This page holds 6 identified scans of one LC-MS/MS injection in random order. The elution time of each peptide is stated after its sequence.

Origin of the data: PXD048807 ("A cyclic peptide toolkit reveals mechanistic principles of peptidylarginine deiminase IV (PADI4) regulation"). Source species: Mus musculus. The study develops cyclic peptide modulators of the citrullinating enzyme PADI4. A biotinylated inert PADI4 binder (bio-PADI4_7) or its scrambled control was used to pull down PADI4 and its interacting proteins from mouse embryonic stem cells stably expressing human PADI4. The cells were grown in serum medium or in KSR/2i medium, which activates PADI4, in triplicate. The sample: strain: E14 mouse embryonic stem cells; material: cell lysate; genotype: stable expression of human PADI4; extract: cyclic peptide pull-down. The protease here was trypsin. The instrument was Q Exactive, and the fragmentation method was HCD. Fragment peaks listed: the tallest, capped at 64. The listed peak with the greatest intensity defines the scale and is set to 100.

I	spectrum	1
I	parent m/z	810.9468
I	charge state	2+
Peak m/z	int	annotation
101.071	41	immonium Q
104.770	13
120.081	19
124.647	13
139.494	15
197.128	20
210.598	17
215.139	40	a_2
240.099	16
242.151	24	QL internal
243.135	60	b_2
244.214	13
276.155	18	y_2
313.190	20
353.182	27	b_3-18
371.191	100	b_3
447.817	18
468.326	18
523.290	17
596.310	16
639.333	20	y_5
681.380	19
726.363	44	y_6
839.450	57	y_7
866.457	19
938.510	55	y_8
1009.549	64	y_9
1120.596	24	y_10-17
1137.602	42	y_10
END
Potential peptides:
* LEQLQAVLSSYLEK [99%]
Elution time: 65.8 minutes

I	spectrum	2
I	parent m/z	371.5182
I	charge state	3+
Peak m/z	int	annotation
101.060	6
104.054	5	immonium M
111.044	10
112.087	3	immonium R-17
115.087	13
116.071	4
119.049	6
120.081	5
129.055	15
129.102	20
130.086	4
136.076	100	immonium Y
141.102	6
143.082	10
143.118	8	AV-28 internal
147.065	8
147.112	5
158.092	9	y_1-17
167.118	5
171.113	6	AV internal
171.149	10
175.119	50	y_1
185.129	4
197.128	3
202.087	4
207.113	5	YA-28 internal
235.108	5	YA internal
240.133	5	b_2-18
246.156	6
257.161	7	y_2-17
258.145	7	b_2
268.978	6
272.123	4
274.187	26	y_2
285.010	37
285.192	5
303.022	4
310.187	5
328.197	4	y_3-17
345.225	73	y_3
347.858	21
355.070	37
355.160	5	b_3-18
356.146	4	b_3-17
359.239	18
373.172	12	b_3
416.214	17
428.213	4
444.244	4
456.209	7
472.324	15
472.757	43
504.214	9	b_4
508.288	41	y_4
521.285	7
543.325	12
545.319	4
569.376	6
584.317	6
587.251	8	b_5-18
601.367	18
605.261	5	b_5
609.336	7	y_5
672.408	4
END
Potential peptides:
* KEDMTYAVR [99%]
Elution time: 32.2 minutes

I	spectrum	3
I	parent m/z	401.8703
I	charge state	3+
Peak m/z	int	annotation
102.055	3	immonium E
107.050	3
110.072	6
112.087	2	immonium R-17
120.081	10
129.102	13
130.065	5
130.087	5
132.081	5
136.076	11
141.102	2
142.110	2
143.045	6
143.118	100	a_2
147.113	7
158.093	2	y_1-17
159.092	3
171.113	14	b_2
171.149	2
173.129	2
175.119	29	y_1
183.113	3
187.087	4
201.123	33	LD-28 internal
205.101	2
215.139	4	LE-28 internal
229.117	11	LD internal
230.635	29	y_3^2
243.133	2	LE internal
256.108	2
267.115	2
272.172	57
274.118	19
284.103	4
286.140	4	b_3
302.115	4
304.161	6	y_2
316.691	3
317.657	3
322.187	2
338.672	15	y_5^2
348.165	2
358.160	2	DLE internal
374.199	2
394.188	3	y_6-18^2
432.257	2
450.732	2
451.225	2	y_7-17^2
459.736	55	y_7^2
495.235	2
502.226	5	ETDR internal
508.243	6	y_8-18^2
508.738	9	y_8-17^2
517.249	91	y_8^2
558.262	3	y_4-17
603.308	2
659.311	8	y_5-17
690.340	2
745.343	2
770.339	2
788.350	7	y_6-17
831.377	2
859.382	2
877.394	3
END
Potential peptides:
* GLDLETDRER [99%]
Elution time: 35.3 minutes

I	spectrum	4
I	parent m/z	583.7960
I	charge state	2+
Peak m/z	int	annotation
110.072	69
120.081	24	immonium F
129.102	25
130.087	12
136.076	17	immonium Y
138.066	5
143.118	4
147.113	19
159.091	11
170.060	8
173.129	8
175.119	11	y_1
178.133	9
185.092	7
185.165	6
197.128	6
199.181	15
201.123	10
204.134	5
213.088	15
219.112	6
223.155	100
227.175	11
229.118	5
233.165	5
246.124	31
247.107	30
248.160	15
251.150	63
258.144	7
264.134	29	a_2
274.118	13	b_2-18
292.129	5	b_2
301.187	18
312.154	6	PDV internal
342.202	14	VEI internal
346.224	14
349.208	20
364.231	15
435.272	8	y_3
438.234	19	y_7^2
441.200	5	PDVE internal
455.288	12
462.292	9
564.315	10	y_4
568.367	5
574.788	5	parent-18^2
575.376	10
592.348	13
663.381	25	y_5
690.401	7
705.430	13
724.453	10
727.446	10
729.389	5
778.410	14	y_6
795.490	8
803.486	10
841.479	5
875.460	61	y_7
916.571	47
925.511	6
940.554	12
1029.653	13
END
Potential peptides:
* QYPDVEIFR [99%]
Probable second peptide in the scan: HIIIDILTTK (2+, m/z 583.86): y_1 147.11, y_2 248.16, b_2 251.15, y_3 349.21, b_3 364.23, y_4 462.29, y_5 575.38, b_5 592.35, y_6 690.40, b_6 705.43, y_7 803.49, y_8 916.57, y_9 1029.65
Elution time: 53.5 minutes

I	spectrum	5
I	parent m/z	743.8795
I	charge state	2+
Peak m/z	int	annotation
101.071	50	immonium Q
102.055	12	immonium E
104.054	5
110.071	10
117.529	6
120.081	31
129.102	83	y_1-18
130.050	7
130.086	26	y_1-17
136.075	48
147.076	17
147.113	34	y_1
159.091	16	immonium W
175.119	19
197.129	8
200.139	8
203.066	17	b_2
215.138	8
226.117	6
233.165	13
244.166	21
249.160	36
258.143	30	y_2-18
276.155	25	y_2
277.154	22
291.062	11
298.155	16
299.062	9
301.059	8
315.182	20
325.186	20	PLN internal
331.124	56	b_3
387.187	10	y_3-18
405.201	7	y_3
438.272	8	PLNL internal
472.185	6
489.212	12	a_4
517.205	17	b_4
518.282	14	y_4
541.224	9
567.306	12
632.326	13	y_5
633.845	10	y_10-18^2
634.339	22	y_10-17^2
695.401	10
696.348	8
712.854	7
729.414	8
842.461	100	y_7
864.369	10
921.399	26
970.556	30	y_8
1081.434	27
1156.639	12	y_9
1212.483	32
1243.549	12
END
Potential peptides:
* SDQWKPLNLEEK [99%]
Elution time: 46.5 minutes

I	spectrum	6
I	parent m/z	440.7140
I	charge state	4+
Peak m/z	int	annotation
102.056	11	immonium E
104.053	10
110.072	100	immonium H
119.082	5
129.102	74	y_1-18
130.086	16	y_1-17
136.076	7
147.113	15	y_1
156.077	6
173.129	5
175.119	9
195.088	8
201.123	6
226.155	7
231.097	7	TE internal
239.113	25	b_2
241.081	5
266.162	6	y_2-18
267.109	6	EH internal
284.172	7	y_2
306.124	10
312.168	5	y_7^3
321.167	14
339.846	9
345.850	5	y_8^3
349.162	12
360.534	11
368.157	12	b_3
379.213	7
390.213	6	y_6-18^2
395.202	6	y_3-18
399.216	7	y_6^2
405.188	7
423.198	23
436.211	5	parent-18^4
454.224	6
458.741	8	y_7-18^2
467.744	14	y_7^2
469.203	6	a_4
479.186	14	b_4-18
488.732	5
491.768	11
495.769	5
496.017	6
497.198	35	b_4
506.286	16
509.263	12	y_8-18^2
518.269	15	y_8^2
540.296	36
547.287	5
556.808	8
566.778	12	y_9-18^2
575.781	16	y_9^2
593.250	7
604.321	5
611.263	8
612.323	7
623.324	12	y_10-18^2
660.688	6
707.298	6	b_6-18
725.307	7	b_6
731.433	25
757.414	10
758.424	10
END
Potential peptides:
* HTEELDTHLRDEHK [99%]
Elution time: 27.9 minutes